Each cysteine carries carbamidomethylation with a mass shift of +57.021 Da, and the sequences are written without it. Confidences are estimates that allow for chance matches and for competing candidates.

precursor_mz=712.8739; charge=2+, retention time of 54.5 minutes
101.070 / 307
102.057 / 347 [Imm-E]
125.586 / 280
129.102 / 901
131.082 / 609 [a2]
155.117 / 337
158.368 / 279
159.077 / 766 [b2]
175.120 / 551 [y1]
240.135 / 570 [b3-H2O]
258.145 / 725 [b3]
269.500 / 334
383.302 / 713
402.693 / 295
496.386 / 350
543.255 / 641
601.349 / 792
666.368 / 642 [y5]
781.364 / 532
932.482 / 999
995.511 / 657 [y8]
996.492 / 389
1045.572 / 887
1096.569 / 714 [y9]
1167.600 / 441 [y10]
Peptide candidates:
* SAVATTIDSFKER, 99%
Modifications: none
Matched intensity: 43%
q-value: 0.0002
Protein's organism: Streptococcus pneumoniae

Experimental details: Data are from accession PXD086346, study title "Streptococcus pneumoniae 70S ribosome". Material from Streptococcus pneumoniae TIGR4 was analysed. Recorded for this sample: strain: TIGR4; material: purified 70S ribosome; genotype: wild type; extract: in-gel trypsin digest, three gel slices. Enzyme: trypsin. What were the spectra measured on? Q Exactive HF.